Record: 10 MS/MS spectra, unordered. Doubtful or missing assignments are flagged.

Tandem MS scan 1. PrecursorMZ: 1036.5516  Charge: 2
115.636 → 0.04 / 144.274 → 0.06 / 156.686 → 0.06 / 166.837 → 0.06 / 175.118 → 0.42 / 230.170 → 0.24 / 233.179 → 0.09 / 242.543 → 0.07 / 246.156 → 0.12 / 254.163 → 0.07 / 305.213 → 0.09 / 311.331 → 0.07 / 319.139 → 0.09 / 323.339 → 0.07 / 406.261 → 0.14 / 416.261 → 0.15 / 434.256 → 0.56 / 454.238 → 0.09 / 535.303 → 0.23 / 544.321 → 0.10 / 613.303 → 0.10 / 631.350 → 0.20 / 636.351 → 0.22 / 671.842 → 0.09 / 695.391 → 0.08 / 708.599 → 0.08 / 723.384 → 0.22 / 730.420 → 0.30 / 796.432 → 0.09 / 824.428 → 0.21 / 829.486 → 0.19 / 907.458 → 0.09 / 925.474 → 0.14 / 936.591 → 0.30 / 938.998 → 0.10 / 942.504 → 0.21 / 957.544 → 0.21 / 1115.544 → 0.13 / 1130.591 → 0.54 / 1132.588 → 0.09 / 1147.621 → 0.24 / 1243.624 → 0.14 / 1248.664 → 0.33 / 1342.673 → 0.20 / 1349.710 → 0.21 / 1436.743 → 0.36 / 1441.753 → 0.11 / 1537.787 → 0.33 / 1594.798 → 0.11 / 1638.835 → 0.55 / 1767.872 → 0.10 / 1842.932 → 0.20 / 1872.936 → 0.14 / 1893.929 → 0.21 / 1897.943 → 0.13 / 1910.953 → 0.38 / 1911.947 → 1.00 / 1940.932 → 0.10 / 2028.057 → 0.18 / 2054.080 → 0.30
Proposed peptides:
1) (+304.21)-ETTSTTW(+3.99)QVVSQAVAR | 0.90
Theoretical neutral mass: 2071.0870 Da
Backbone bonds with an ion: 14 of 15
Species: Mus musculus
Annotated peaks: 175.118 = y1, 246.156 = y2, 305.213 = whole tag, 319.139 = internal-W(+3.99)Q, 406.261 = a1, 416.261 = y4, 434.256 = b1, 535.303 = b2, 544.321 = y5, 631.350 = y6, 636.351 = b3, 695.391 = a4, 723.384 = b4, 730.420 = y7, 796.432 = a5, 824.428 = b5, 829.486 = y8, 907.458 = b6-18, 925.474 = b6, 957.544 = y9, 1115.544 = b7, 1130.591 = y10-17, 1147.621 = y10, 1243.624 = b8, 1248.664 = y11, 1342.673 = b9, 1349.710 = y12, 1436.743 = y13, 1441.753 = b10, 1537.787 = y14, 1638.835 = y15

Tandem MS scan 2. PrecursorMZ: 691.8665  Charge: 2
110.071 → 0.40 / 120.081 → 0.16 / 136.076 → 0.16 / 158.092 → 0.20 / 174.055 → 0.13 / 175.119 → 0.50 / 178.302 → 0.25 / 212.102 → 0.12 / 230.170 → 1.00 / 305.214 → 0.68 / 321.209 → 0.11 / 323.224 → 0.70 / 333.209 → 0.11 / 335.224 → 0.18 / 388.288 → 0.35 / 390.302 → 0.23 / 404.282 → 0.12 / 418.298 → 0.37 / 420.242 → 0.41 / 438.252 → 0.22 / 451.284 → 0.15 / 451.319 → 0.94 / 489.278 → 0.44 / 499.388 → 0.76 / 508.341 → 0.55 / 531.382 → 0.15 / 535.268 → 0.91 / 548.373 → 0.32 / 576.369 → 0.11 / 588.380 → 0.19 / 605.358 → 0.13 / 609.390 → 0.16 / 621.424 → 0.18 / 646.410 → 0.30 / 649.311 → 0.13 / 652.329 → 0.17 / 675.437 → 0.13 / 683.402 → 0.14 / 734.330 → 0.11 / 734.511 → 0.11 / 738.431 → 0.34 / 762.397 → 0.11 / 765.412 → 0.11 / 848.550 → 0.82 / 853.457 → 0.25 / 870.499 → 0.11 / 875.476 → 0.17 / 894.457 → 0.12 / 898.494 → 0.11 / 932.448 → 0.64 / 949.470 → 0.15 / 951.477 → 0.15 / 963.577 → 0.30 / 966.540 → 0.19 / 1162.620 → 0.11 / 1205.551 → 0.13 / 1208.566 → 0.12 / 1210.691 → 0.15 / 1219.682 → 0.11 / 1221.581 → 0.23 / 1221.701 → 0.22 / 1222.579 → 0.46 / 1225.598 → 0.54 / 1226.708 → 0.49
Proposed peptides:
1) (+304.21)-EW(+31.99)IEGVTGR | 0.40
Annotated peaks: 158.092 = y1-17, 175.119 = y1, 305.214 = whole tag, 489.278 = y5, 652.329 = b2, 765.412 = b3, 894.457 = b4, 932.448 = y8-17, 949.470 = y8, 951.477 = b5

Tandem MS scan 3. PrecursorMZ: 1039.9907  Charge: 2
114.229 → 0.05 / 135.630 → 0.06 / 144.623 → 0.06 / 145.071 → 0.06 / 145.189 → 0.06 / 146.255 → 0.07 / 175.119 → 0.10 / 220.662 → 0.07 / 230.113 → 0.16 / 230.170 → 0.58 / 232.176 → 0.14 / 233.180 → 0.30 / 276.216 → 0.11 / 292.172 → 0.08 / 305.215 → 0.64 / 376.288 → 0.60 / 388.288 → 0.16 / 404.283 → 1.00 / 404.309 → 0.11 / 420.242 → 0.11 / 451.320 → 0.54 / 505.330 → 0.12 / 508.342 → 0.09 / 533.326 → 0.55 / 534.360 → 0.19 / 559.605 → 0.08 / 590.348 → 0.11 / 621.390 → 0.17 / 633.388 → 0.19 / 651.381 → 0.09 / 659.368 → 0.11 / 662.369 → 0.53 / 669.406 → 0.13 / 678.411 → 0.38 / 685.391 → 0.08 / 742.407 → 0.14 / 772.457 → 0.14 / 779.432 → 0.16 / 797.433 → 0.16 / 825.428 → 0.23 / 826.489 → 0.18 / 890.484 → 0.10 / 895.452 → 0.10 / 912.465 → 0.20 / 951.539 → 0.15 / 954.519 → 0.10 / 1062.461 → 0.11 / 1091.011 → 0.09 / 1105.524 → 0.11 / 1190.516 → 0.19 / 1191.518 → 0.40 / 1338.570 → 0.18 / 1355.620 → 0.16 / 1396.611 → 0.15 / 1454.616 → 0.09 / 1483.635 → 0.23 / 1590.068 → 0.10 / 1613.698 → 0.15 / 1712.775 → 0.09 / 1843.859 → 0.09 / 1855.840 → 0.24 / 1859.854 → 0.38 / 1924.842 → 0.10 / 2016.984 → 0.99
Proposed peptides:
1) [+304.2071]-VEEYSC[+45.9877]EFGSM[+15.9949]K[+304.2071] | 0.90
Species: Mus musculus
Annotated peaks: 305.215 = whole tag, 376.288 = a1, 404.283 = b1, 451.320 = y1, 505.330 = a2, 533.326 = b2, 534.360 = y2-64, 621.390 = y3-64, 662.369 = b3, 678.411 = y4-64, 685.391 = y3, 742.407 = y4, 797.433 = a4, 825.428 = b4, 912.465 = b5, 954.519 = y6-64

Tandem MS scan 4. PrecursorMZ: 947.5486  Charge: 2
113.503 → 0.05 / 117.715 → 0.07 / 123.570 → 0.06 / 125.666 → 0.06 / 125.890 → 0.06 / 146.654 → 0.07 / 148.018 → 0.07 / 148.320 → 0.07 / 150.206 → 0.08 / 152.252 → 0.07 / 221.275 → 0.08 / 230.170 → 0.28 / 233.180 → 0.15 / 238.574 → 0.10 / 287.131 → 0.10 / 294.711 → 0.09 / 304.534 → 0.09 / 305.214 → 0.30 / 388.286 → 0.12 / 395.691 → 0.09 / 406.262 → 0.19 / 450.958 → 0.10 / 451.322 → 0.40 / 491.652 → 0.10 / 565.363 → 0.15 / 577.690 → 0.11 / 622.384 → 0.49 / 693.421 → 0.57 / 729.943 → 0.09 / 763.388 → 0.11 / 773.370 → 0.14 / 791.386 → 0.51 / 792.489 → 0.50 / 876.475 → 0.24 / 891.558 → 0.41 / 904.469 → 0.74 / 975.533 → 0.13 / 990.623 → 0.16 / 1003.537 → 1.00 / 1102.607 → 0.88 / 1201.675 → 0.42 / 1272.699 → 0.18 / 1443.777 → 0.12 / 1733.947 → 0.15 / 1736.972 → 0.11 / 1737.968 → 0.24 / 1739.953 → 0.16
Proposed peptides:
1) (+304.21)-TSD(-18.01)NSIVVVAGNK(+304.21) | 0.35
2) (+304.21)-TSDNS(-18.01)IVVVAGNK(+304.21) | 0.30
3) (+304.21)-TS(-18.01)DNSIVVVAGNK(+304.21) | 0.25
Species: Mus musculus
Annotated peaks (first sequence): 305.214 = whole tag, 406.262 = b1, 451.322 = y1, 565.363 = y2, 622.384 = y3, 693.421 = y4, 763.388 = a5, 773.370 = b5-18, 791.386 = b5, 792.489 = y5, 876.475 = a6, 891.558 = y6, 904.469 = b6, 990.623 = y7, 1003.537 = b7, 1102.607 = b8, 1201.675 = b9, 1443.777 = b12

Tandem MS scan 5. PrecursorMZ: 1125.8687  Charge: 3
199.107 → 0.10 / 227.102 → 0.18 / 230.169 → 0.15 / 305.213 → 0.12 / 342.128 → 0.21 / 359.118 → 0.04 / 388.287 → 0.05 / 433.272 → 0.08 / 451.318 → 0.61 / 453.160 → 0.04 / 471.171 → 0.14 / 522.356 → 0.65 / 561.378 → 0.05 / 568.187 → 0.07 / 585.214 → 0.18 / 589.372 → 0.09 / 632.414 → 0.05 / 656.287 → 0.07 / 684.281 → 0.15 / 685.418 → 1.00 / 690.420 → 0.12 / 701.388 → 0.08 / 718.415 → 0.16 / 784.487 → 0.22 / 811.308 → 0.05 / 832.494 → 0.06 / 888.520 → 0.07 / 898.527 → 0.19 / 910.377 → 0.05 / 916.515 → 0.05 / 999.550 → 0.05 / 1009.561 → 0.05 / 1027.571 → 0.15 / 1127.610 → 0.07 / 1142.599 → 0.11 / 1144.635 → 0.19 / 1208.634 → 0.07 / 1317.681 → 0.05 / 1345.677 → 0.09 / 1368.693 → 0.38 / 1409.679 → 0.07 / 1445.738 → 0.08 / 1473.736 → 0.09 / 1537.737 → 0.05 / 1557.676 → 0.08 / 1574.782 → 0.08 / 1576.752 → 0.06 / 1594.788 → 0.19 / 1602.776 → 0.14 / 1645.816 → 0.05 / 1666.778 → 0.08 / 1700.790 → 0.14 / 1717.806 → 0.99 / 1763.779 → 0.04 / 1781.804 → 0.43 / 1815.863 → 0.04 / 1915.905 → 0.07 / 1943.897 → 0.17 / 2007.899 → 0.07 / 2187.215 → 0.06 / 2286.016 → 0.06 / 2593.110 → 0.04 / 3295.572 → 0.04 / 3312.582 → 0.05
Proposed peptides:
1) (+304.21)-QREPTM(+15.99)QW(+31.99)QEDPEPEDENVYAK(+304.21) | 0.85
Theoretical neutral mass: 3374.5858 Da
Backbone bonds with an ion: 16 of 21
Species: Mus musculus
Annotated peaks: 199.107 = internal-PT, 227.102 = internal-EP, 305.213 = whole tag, 342.128 = internal-EDP, 359.118 = internal-DEN, 433.272 = b1, 451.318 = y1, 471.171 = internal-EDPE, 522.356 = y2, 561.378 = a2, 585.214 = internal-PEDEN, 589.372 = b2, 684.281 = internal-PEDENV, 685.418 = y3, 690.420 = a3, 701.388 = b3-17, 718.415 = b3, 784.487 = y4, 888.520 = a5, 898.527 = y5, 916.515 = b5, 999.550 = b6-64, 1009.561 = y6-18, 1027.571 = y6, 1127.610 = b7-64, 1142.599 = y7, 1345.677 = b8-64, 1368.693 = y9, 1409.679 = b8, 1473.736 = b9-64, 1537.737 = b9, 1594.788 = y11, 1602.776 = b10-64, 1666.778 = b10, 1717.806 = b11-64, 1763.779 = b11-18, 1781.804 = b11, 1943.897 = b13-64, 2007.899 = b13

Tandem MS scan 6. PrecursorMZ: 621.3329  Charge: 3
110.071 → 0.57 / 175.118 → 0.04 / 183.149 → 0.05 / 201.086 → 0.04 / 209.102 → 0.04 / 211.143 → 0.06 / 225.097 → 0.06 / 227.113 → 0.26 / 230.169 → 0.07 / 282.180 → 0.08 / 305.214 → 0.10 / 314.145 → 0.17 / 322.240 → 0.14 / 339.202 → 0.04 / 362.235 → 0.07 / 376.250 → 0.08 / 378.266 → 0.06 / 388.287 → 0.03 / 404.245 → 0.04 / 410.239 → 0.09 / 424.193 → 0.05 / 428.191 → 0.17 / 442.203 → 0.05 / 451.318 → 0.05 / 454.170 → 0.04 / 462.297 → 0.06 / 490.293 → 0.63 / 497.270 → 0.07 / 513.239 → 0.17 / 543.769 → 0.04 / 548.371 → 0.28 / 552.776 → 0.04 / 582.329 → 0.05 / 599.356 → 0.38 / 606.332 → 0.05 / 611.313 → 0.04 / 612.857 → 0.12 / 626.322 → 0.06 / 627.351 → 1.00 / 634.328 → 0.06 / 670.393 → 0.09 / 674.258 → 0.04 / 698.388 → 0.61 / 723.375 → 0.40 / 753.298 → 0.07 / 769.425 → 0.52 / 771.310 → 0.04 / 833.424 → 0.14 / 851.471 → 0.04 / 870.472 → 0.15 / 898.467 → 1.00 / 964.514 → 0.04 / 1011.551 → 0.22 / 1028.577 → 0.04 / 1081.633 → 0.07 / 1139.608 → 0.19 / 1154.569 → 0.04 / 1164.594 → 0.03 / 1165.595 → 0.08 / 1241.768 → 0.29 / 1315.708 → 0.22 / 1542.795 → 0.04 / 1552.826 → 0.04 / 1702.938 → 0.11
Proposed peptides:
1) (+304.21)-GQHAAEIQPLAQSHA | 0.99
Theoretical neutral mass: 1860.9767 Da
Backbone bonds with an ion: 13 of 14
Species: Mus musculus
Annotated peaks: 110.071 = immonium H, 183.149 = internal-PL-28, 201.086 = internal-AE, 209.102 = y2-18, 211.143 = internal-PL, 225.097 = internal-SH, 227.113 = y2, 282.180 = internal-PLA, 305.214 = whole tag, 314.145 = y3, 339.202 = internal-IQP, 362.235 = b1, 410.239 = internal-QPLA, 424.193 = y4-18, 442.203 = y4, 462.297 = a2, 490.293 = b2, 497.270 = b7-18^2, 513.239 = y5, 599.356 = a3, 626.322 = y6, 627.351 = b3, 634.328 = internal-PLAQSH, 670.393 = a4, 698.388 = b4, 723.375 = y7, 769.425 = b5, 833.424 = y8-18, 870.472 = a6, 898.467 = b6, 964.514 = y9, 1011.551 = b7, 1139.608 = b8, 1164.594 = y11

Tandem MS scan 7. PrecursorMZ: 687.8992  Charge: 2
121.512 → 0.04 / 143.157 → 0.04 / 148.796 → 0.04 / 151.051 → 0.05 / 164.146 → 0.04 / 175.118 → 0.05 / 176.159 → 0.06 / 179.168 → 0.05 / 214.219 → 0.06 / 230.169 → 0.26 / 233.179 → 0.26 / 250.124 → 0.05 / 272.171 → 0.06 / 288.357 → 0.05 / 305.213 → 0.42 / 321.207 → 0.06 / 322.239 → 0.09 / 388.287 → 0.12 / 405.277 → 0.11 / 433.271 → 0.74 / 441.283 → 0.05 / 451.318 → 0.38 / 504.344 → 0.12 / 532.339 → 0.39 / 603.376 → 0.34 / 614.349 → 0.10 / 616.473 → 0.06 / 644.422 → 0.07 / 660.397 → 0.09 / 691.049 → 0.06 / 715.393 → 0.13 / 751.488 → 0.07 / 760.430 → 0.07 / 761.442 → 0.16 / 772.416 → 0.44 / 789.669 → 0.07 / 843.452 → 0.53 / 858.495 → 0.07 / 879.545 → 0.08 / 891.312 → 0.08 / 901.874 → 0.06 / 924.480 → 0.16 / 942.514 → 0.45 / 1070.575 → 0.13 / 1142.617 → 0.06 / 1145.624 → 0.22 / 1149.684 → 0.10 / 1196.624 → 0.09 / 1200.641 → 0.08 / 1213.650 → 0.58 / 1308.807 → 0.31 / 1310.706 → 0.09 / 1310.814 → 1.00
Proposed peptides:
1) (+304.21)-QVAGTM(+31.99)K(+304.21) | 0.90
Theoretical neutral mass: 1373.7834 Da
Backbone bonds with an ion: 6 of 6
Species: Mus musculus
Annotated peaks: 305.213 = whole tag, 405.277 = a1, 433.271 = b1, 451.318 = y1, 504.344 = a2, 532.339 = b2, 603.376 = b3, 614.349 = y2, 660.397 = b4, 715.393 = y3, 761.442 = b5, 772.416 = y4, 843.452 = y5, 924.480 = b6, 942.514 = y6

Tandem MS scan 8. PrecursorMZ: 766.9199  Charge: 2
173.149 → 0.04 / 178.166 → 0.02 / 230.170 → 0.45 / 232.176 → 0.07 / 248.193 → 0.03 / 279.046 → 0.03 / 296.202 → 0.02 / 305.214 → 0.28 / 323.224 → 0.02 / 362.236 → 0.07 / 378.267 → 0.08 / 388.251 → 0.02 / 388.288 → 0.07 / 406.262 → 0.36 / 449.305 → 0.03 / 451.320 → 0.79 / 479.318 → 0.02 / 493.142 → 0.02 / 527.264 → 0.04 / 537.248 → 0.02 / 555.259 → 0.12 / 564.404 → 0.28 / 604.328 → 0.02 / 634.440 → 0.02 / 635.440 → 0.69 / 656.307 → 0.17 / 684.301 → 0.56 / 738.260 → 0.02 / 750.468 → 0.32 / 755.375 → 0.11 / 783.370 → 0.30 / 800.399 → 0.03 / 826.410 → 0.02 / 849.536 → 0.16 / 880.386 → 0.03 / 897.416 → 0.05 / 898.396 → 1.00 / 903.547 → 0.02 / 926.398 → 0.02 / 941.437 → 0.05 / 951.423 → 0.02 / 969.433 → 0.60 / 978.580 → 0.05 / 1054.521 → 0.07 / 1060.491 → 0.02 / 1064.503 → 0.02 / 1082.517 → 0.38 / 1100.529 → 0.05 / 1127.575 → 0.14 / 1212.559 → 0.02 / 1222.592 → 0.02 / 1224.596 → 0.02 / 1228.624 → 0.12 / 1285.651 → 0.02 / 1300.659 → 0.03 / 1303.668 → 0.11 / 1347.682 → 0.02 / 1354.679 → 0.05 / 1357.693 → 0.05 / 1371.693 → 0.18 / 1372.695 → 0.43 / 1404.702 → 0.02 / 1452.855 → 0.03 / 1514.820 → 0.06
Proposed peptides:
1) [+304.2071]-TC[+45.9877]EVDALK[+304.2071] | 0.90
Species: Mus musculus
Annotated peaks: 279.046 = internal-C[+45.9877]E, 305.214 = whole tag, 378.267 = a1, 406.262 = b1, 451.320 = y1, 493.142 = internal-C[+45.9877]EVD, 527.264 = a2, 537.248 = b2-18, 555.259 = b2, 564.404 = y2, 635.440 = y3, 656.307 = a3, 684.301 = b3, 750.468 = y4, 755.375 = a4, 783.370 = b4, 849.536 = y5, 880.386 = b5-18, 898.396 = b5, 941.437 = a6, 951.423 = b6-18, 969.433 = b6, 978.580 = y6, 1054.521 = a7, 1064.503 = b7-18, 1082.517 = b7, 1127.575 = y7

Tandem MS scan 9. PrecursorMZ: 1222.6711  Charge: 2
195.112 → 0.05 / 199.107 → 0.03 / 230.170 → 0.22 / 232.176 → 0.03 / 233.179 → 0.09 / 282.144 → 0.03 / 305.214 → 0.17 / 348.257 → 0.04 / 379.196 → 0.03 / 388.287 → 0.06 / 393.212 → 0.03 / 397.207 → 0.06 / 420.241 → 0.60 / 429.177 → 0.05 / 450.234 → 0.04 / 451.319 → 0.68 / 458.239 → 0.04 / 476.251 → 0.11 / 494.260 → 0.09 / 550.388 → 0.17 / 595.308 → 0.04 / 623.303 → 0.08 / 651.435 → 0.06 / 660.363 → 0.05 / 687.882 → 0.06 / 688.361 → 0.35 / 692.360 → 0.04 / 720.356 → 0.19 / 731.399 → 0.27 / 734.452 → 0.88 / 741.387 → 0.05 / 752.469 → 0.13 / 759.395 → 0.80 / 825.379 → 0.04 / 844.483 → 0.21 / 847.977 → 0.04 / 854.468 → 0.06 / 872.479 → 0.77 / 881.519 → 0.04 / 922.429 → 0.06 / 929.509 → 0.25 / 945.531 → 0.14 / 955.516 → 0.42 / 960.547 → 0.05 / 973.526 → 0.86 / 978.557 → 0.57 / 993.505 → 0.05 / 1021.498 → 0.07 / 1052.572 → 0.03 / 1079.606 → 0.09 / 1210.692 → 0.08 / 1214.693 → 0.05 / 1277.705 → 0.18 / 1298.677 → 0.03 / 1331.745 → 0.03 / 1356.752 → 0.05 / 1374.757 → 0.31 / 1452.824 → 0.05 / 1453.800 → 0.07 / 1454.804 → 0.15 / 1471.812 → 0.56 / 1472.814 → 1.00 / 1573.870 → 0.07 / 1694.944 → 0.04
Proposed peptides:
1) (+304.21)-DGPNALTPPPTTPEW(+15.99)VK(+304.21) | 0.90
Theoretical neutral mass: 2443.3244 Da
Backbone bonds with an ion: 12 of 16
Annotated peaks: 195.112 = internal-PP, 199.107 = internal-TP, 305.214 = whole tag, 393.212 = internal-TPPP, 397.207 = internal-PPTT, 420.241 = b1, 429.177 = internal-PEW(+15.99), 451.319 = y1, 494.260 = internal-PPPTT, 550.388 = y2, 623.303 = internal-PPTTPE, 660.363 = a4, 687.882 = y9^2, 688.361 = b4, 731.399 = a5, 734.452 = y3-18, 741.387 = b5-18, 752.469 = y3, 759.395 = b5, 844.483 = a6, 854.468 = b6-18, 872.479 = b6, 945.531 = a7, 955.516 = b7-18, 960.547 = y5-18, 973.526 = b7, 978.557 = y5, 1052.572 = b8-18, 1079.606 = y6, 1277.705 = y8, 1356.752 = y9-18, 1374.757 = y9, 1453.800 = y10-18, 1471.812 = y10

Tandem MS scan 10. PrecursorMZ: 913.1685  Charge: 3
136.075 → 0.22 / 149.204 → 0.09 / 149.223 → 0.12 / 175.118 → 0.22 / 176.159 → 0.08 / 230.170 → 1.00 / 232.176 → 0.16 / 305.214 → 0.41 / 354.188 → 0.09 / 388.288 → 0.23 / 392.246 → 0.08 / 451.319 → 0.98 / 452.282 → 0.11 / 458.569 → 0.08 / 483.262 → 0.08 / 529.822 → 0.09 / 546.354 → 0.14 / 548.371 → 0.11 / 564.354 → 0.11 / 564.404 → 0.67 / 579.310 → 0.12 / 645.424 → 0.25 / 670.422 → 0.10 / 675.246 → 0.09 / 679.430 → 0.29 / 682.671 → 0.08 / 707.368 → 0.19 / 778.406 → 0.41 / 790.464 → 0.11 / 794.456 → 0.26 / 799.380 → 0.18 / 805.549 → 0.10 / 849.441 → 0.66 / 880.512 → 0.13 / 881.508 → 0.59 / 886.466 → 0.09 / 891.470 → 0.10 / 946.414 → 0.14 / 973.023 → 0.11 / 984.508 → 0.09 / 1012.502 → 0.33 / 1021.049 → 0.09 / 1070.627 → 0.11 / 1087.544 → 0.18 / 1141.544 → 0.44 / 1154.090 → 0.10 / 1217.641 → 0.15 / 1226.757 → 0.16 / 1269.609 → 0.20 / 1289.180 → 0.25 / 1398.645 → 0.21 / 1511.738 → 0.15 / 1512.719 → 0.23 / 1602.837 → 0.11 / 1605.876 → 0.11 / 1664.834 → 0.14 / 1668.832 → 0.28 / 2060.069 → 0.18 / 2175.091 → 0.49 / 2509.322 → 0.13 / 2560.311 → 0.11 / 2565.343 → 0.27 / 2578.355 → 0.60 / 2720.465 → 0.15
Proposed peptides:
1) (+304.21)-Q(-17.03)YQAAYEQELK(+304.21)DDLK(+304.21) | 0.65
2) (+304.21)-QYQ(-17.03)AAYEQELK(+304.21)DDLK(+304.21) | 0.05
Annotated peaks (first sequence): 136.075 = immonium Y, 305.214 = whole tag, 451.319 = y1, 564.404 = y2, 579.310 = b2, 670.422 = y6^2, 679.430 = y3, 707.368 = b3, 778.406 = b4, 790.464 = y8-17^2, 794.456 = y4, 849.441 = b5, 984.508 = a6, 1012.502 = b6, 1087.544 = b13^2, 1141.544 = b7, 1226.757 = y5, 1269.609 = b8, 1398.645 = b9, 1511.738 = b10

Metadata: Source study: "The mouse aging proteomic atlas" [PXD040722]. The sample originates from Mus musculus. Proteomic atlas of aging across eight mouse tissues (aorta, brain, heart, kidney, liver, lung, gastrocnemius muscle, abdominal skin) from male mice aged 6, 15, 24 and 30 months, with 4 biological replicates per age. Whole-tissue lysates and, for five tissues, a low-soluble protein-enriched fraction were analysed with TMT16plex labelling, so each multiplexed run combines all ages. The peptides result from digestion with trypsin. For these measurements the instrument was Orbitrap Fusion Lumos.